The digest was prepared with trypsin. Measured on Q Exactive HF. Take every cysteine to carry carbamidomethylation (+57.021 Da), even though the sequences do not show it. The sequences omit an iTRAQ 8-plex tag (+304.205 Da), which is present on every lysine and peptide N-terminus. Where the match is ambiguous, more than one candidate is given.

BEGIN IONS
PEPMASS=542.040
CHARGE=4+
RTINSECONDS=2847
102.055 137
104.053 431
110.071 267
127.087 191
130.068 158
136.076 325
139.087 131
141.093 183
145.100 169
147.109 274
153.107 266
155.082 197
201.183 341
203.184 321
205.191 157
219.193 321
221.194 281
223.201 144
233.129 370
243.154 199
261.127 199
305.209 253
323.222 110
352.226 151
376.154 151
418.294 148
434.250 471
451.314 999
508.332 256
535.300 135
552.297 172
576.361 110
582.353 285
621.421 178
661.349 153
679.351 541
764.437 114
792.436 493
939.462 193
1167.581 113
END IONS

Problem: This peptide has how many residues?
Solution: The peptide is 14 residues long.

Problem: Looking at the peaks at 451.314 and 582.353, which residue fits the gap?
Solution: The difference is 131.039, which corresponds to methionine (M), residue mass 131.040.

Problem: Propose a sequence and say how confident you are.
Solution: ETSGLM[Oxidation]LDVGPYMK 0.99

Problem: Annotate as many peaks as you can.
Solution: imm E = 102.055 | imm M = 104.053 | int. GP-28 = 127.087 | imm Y = 136.076 | int. GP = 155.082 | int. LM[Oxidation]-28 = 233.129 | int. LM[Oxidation] = 261.127 | intact tag = 305.209 | int. M[Oxidation]LD = 376.154 | b1 = 434.250 | y1 = 451.314 | b2 = 535.300 | y2 = 582.353 | b4-18 = 661.349 | b4 = 679.351 | a5 = 764.437 | b5 = 792.436 | b6 = 939.462 | b8 = 1167.581

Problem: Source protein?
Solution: Phospholysine phosphohistidine inorganic pyrophosphate phosphatase (A0A8C2Y477), residues 378 to 391; the same sequence is also encoded elsewhere (other genes: 2).

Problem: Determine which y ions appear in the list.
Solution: y1 and y2.

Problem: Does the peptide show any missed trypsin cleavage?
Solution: No.